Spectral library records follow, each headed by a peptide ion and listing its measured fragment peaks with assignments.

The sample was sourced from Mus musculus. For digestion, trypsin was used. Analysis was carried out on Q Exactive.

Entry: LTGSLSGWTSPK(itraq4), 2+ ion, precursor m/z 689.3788
110.071 : 3%
130.065 : 2%
136.076 : 6%
142.123 : 5%
145.109 : 9% [tag ion]
152.107 : 4%
159.076 : 4% [int. TG]
159.092 : 7% [immonium W]
173.129 : 4% [int. SL-CO]
175.119 : 10%
187.144 : 13% [a2]
188.150 : 3%
197.129 : 6% [b2-H2O]
201.123 : 4% [int. SL]
215.139 : 11% [b2]
228.098 : 11% [int. TGS-H2O]
228.182 : 3%
240.134 : 6% [int. GSL-H2O]
244.108 : 3% [int. GW]
246.108 : 8% [int. TGS]
254.150 : 7% [b3-H2O]
258.144 : 2% [int. GSL]
260.136 : 5%
274.187 : 8% [y1-NH3]
291.215 : 28% [y1]
296.160 : 2%
313.187 : 4%
314.170 : 4%
323.171 : 3%
331.141 : 2% [int. SGW]
331.197 : 4% [a4]
341.182 : 12% [b4-H2O]
359.192 : 5% [b4]
370.258 : 3% [y2-H2O]
387.267 : 3%
388.268 : 100% [y2]
410.204 : 3%
426.270 : 2%
444.284 : 2%
457.289 : 4% [y3-H2O]
475.300 : 25% [y3]
514.316 : 2%
540.329 : 2%
542.269 : 4%
558.341 : 2% [y4-H2O]
576.349 : 21% [y4]
587.334 : 2%
606.267 : 2%
656.862 : 3%
657.367 : 4%
762.428 : 7% [y5]
771.458 : 3%
819.449 : 14% [y6]
888.470 : 3% [y7-H2O]
899.510 : 3%
906.481 : 19% [y7]
970.548 : 2%
1019.566 : 3% [y8]
1053.585 : 3%
1054.594 : 4%
1163.618 : 3% [y10]
1168.615 : 5%
1169.624 : 6%
1233.655 : 2%
Certainty: 0.99

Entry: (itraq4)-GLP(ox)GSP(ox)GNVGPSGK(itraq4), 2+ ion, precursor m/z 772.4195
110.071 : 6%
138.055 : 4%
145.109 : 13% [tag ion]
163.119 : 4%
171.076 : 8% [int. P(ox)G]
174.135 : 19% [a1]
175.119 : 8%
178.053 : 3%
178.211 : 4%
188.103 : 2%
202.130 : 68% [b1]
228.182 : 3%
230.113 : 3%
240.098 : 6% [int. P(ox)GS-H2O]
258.108 : 10% [int. P(ox)GS]
285.119 : 18% [int. P(ox)GN]
287.219 : 52% [a2]
291.214 : 21% [y1]
315.215 : 50% [b2]
348.236 : 23% [y2]
356.192 : 6%
384.188 : 5% [int. P(ox)GNV]
420.258 : 2%
428.177 : 4% [int. P(ox)GSP(ox)G]
428.262 : 6% [b3]
435.268 : 8% [y3]
441.209 : 3% [int. P(ox)GNVG]
445.249 : 2%
479.189 : 3%
485.285 : 12% [b4]
486.764 : 3% [y9 2+]
497.199 : 6%
525.194 : 6%
531.323 : 3%
532.321 : 47% [y4]
542.222 : 6% [int. P(ox)GSP(ox)GN]
542.306 : 3%
544.320 : 7% [a5]
554.305 : 12% [b5-H2O]
571.331 : 7% [y5-H2O]
572.316 : 10% [b5]
587.336 : 3%
588.347 : 3%
589.343 : 100% [y5]
599.330 : 3%
613.293 : 5%
641.289 : 5%
688.412 : 16% [y6]
698.396 : 3%
785.429 : 2% [y7-NH3]
802.455 : 6% [y7]
828.426 : 4%
856.430 : 9% [b8]
859.478 : 7% [y8]
954.510 : 3% [y9-H2O]
955.495 : 10% [b9]
971.523 : 3%
972.523 : 33% [y9]
1059.556 : 4% [y10]
1116.578 : 3% [y11]
1117.577 : 3% [y11 isotope]
1212.600 : 3% [y12-NH3]
1229.623 : 20% [y12]
1399.728 : 2%
Certainty: 0.90

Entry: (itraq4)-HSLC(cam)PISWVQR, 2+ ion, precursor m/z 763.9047
104.111 : 8%
110.071 : 12% [immonium H]
133.043 : 8% [immonium C(cam)]
145.109 : 40% [tag ion]
158.092 : 6% [y1-NH3]
159.092 : 14% [immonium W]
175.119 : 43% [y1]
179.064 : 45%
181.069 : 10%
183.149 : 14% [int. PI-CO]
211.144 : 7% [int. PI]
225.098 : 9%
228.134 : 7% [int. VQ]
246.124 : 5% [int. SW-CO]
254.173 : 8% [a1]
258.193 : 6%
268.140 : 6%
269.124 : 7%
274.119 : 16% [int. SW]
280.165 : 10% [int. PIS-H2O]
282.168 : 14% [b1]
286.151 : 19% [y2-NH3]
291.215 : 12%
298.176 : 18% [int. PIS]
303.178 : 10% [y2]
351.189 : 7% [b2-H2O]
361.152 : 8% [int. SLC(cam)]
369.199 : 18% [b2]
371.174 : 15% [int. LC(cam)P]
373.187 : 6% [int. SWV]
385.219 : 8% [y3-NH3]
402.246 : 10% [y3]
431.013 : 8%
440.196 : 7%
454.291 : 8% [a3]
456.260 : 7%
458.207 : 9% [int. SLC(cam)P]
464.274 : 9% [b3-H2O]
466.243 : 7%
482.285 : 13% [b3]
484.256 : 13% [int. LC(cam)PI]
493.206 : 5%
498.212 : 14%
521.201 : 5%
551.306 : 18%
571.295 : 6% [y4-NH3]
583.323 : 7% [int. PISWV]
588.325 : 11% [y4]
614.320 : 8% [y10-H2O 2+]
638.362 : 20%
642.315 : 15% [b4]
675.358 : 16% [y5]
708.350 : 7%
788.441 : 6% [y6]
868.470 : 9% [y7-NH3]
885.494 : 74% [y7]
921.473 : 8% [b7-H2O]
1028.499 : 5% [y8-NH3]
1045.525 : 40% [y8]
1158.609 : 24% [y9]
1227.627 : 6% [y10-H2O]
1245.640 : 76% [y10]
1364.690 : 15%
1382.699 : 100%
Certainty: 0.99

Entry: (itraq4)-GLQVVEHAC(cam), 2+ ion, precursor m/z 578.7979
110.071 : 100% [immonium H]
120.081 : 8%
145.108 : 25% [tag ion]
145.114 : 5%
158.092 : 7%
175.119 : 31%
179.048 : 27% [y1]
181.108 : 6% [int. HA-CO]
202.130 : 9% [b1]
209.103 : 21% [int. HA]
221.103 : 11%
245.172 : 6%
249.098 : 11% [int. EH-H2O]
250.085 : 26% [y2]
267.109 : 16% [int. EH]
273.168 : 11%
287.220 : 8% [a2]
291.215 : 10%
299.170 : 4%
305.160 : 7%
308.172 : 5%
315.215 : 14% [b2]
332.242 : 4%
338.146 : 6% [int. EHA]
366.177 : 5% [int. VEH]
378.247 : 4%
387.144 : 24% [y3]
415.279 : 10% [a3]
424.734 : 4%
440.262 : 15%
443.274 : 84% [b3]
445.253 : 4% [b7-H2O 2+]
454.259 : 46% [b7 2+]
460.253 : 4%
465.281 : 4%
481.240 : 5%
489.778 : 6% [b8 2+]
498.178 : 4% [y4-H2O]
498.267 : 9%
514.347 : 16% [a4]
516.188 : 6% [y4]
533.253 : 9%
542.342 : 93% [b4]
550.280 : 8%
569.768 : 10%
584.316 : 7%
605.284 : 5%
613.417 : 5% [a5]
615.255 : 5% [y5]
641.411 : 57% [b5]
742.459 : 8% [a6]
751.411 : 13%
770.454 : 93% [b6]
797.463 : 8%
812.362 : 8%
848.462 : 19%
882.394 : 5%
883.399 : 26%
950.402 : 9%
967.428 : 6%
993.445 : 7%
994.431 : 14%
1010.455 : 5%
1011.450 : 48%
Certainty: 0.99

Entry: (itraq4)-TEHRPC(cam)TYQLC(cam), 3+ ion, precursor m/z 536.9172
101.071 : 9% [immonium Q]
102.055 : 6% [immonium E]
110.071 : 6% [immonium H]
133.043 : 26% [immonium C(cam)]
136.076 : 24% [immonium Y]
145.108 : 16% [tag ion]
149.045 : 7%
162.022 : 33%
175.119 : 11%
179.048 : 100% [y1]
216.146 : 5%
218.162 : 6% [a1]
246.157 : 6% [b1]
260.136 : 11%
279.133 : 10%
281.051 : 22%
291.215 : 43%
292.132 : 14% [y2]
299.061 : 17%
373.220 : 5%
375.199 : 7% [b2]
378.247 : 7%
405.258 : 10%
414.195 : 9% [int. RPC(cam)]
415.036 : 10%
420.167 : 24%
423.200 : 7%
447.258 : 6%
463.224 : 8% [b6 2+]
482.308 : 8%
491.735 : 7%
492.290 : 22%
499.751 : 24%
504.278 : 10%
504.742 : 16% [b7-H2O 2+]
513.749 : 20% [b7 2+]
516.326 : 9%
517.219 : 6%
518.301 : 9%
559.270 : 7%
563.327 : 15%
573.269 : 8%
581.283 : 39%
586.275 : 6% [b8-H2O 2+]
590.273 : 6%
595.281 : 27% [b8 2+]
603.794 : 33%
630.304 : 20%
634.365 : 16%
645.312 : 20%
659.310 : 34% [b9 2+]
668.361 : 6% [b4]
693.341 : 7%
700.411 : 7%
744.346 : 15%
827.382 : 7%
927.476 : 9%
943.420 : 5%
1008.482 : 5% [b7-H2O]
1062.476 : 6%
1145.517 : 9%
1161.559 : 11% [a8]
1173.509 : 8%
1189.555 : 8% [b8]
Certainty: 0.99